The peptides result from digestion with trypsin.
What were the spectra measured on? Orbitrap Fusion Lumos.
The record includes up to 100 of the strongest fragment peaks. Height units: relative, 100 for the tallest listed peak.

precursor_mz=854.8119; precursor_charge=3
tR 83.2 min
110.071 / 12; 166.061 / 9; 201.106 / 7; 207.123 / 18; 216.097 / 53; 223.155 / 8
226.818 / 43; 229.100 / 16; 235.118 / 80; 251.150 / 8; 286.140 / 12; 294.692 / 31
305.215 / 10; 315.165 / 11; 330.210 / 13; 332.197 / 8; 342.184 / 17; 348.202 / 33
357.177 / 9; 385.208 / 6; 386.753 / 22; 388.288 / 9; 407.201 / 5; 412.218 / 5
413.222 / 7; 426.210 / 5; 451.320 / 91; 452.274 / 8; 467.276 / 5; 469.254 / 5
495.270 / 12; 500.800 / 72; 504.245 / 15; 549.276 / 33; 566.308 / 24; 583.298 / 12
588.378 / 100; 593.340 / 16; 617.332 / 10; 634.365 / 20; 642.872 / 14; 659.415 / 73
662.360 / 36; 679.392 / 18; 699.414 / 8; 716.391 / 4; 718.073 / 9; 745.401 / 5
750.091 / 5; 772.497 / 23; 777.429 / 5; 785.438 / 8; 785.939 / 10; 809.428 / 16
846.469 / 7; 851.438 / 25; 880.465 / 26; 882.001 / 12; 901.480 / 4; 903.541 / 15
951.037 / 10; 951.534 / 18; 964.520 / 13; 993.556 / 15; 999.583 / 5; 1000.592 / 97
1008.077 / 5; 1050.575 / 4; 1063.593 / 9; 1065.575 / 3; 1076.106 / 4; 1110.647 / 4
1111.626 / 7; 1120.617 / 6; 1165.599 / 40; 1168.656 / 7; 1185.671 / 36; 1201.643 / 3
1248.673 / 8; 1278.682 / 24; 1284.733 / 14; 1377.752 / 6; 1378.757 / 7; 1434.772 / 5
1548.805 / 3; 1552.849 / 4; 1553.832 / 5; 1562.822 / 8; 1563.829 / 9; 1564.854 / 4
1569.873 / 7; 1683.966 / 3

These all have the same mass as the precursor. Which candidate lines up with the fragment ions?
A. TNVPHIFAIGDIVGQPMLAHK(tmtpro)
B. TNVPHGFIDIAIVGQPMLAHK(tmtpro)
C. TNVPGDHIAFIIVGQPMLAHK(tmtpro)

A

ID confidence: 99%
Fragment matches: imm H at 110.071 | internal-PM-CO at 201.106 | internal-PH-CO at 207.123 | b2 at 216.097 | internal-HI-CO at 223.155 | internal-PM at 229.100 | internal-PH at 235.118 | internal-HI at 251.150 | internal-IGD at 286.140 | y2^2+ at 294.692 | cleaved tag at 305.215 | b3 at 315.165 | y3^2+ at 330.210 | internal-IFA at 332.197 | internal-PML at 342.184 | internal-PHI at 348.202 | internal-AIGD at 357.177 | internal-GDIV at 385.208 | y4^2+ at 386.753 | b4 at 412.218 | internal-PMLA at 413.222 | y1 at 451.320 | y5^2+ at 452.274 | internal-HIFA at 469.254 | internal-PHIF at 495.270 | y6^2+ at 500.800 | b5 at 549.276 | internal-PHIFA at 566.308 | b11^2+ at 583.298 | y2 at 588.378 | y8^2+ at 593.340 | y9-NH3^2+ at 634.365 | y9^2+ at 642.872 | y3 at 659.415 | b6 at 662.360 | internal-PHIFAI at 679.392 | y10^2+ at 699.414 | y18^3+ at 750.091 | y4 at 772.497 | y12^2+ at 785.438 | y12^2+ M+1 at 785.939 | b7 at 809.428 | b8 at 880.465 | y5 at 903.541 | y15^2+ at 951.037 | y15^2+ M+1 at 951.534 | b9 at 993.556 | y6 at 1000.592 | b10 at 1050.575 | y17^2+ at 1076.106 | y7-NH3 at 1111.626 | b11 at 1165.599 | y8 at 1185.671 | b12 at 1278.682 | y9 at 1284.733 | b13 at 1377.752 | b13 M+1 at 1378.757 | b14 at 1434.772 | y12-NH3 at 1552.849 | b15 at 1562.822 | b15 M+1 at 1563.829 | y12 at 1569.873